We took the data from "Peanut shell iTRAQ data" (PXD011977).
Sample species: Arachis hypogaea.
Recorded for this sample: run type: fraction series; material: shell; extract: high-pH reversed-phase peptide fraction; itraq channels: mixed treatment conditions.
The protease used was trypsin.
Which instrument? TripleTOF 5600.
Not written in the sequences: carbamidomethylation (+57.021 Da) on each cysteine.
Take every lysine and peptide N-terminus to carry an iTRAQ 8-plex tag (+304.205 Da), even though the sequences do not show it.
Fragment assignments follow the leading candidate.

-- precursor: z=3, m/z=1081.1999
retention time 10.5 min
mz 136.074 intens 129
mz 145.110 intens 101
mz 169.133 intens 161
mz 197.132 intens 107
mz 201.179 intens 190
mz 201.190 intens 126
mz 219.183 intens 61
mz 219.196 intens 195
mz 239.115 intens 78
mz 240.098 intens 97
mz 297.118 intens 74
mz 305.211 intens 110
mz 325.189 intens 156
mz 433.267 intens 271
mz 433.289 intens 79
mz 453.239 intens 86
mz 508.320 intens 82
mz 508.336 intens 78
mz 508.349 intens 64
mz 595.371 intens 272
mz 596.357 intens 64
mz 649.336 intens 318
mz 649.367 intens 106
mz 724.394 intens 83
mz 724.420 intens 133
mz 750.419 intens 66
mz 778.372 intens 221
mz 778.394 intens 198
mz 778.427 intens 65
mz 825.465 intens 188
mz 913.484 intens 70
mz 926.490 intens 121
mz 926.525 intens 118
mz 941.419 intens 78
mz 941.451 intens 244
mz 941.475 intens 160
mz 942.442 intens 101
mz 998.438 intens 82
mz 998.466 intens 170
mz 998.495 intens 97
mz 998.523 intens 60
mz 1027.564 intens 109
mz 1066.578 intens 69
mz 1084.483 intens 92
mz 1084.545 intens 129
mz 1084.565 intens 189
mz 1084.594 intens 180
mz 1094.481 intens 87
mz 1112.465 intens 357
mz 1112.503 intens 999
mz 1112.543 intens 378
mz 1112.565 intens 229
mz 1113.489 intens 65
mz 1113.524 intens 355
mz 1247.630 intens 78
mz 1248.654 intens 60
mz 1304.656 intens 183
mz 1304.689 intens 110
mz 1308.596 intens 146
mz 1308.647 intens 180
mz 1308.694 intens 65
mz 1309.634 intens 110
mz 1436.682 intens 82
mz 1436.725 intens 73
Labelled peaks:
508.34  y2+
595.37  y3+
724.42  y4+
825.47  y5+
926.53  y6+
1027.56  y7+
1084.57  y8+
1247.63  y9+
1304.66  y10+
433.27  b1+
649.34  b3+
778.39  b4+
941.45  b5+
998.47  b6+
1112.50  b7+
1308.65  b9+
1436.68  b10+
1066.58  y8-H2O+
1113.52  y20-H2O++
1094.48  b7-H2O+
453.24  int(PVQQ)
136.07  immonium Y
305.21  whole tag
Plausible peptides:
  QTDEYGNPVQQGGGTTGYGTTTESGK | 99%
Mods: only the fixed ones; Elemental formula: C122[13C]14H213N37[15N]2O52; Mass error: +4.5 ppm; Backbone bonds with an ion: 17 of 25; Measured neutral mass: 3240.578 Da; Residues whose order the peaks leave open: T2-D3, P8-V9, Q11-T16, G25-K26